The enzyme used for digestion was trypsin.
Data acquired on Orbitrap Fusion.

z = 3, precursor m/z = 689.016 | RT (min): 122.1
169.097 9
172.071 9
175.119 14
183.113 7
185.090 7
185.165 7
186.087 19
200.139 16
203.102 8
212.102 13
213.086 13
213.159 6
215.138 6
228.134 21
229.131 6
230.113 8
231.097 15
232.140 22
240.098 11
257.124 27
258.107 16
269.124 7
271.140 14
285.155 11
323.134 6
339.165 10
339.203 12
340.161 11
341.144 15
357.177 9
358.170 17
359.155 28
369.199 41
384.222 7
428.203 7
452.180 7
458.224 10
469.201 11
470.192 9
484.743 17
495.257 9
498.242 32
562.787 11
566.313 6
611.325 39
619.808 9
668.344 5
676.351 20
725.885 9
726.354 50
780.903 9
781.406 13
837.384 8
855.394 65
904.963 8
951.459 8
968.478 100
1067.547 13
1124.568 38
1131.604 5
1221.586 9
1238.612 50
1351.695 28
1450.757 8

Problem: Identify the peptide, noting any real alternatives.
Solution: AGQTEQVLNGVLEDIEHGR (very strong)

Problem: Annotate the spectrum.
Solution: y1 = 175.12, y2 = 232.14, y3 = 369.20, y4 = 498.24, y5 = 611.33, y6 = 726.35, y7 = 855.39, y7++ = 428.20, y8 = 968.48, y8++ = 484.74, y9 = 1067.55, y10 = 1124.57, y10++ = 562.79, y11 = 1238.61, y11++ = 619.81, y12 = 1351.70, y12++ = 676.35, y13 = 1450.76, y13++ = 725.89, y16++ = 904.96, b3 = 257.12, b4 = 358.17, y7-H2O = 837.38, y8-NH3 = 951.46, y11-NH3 = 1221.59, y14-H2O++ = 780.90, y14-NH3++ = 781.41, b3-NH3 = 240.10, b4-H2O = 340.16, b4-NH3 = 341.14, b5-H2O = 469.20, b5-NH3 = 470.19, a3 = 229.13, internal NG = 172.07, internal VL-CO = 185.17, internal GQ = 186.09, internal QV-CO = 200.14, internal TE-CO = 203.10, internal QT-H2O = 212.10, internal TE-H2O = 213.09, internal VL = 213.16, internal QV = 228.13, internal QT = 230.11, internal TE = 231.10, internal EQ = 258.11, internal NGV = 271.14, internal LNG = 285.16, internal EQV-H2O = 339.17, internal EQV = 357.18, internal QTE = 359.16, internal VLNG = 384.22, internal TEQV = 458.22

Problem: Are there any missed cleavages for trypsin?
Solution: None.

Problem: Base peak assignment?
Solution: The ion y8 accounts for m/z 968.478: the last 8 residues (LEDIEHGR), charge 1+.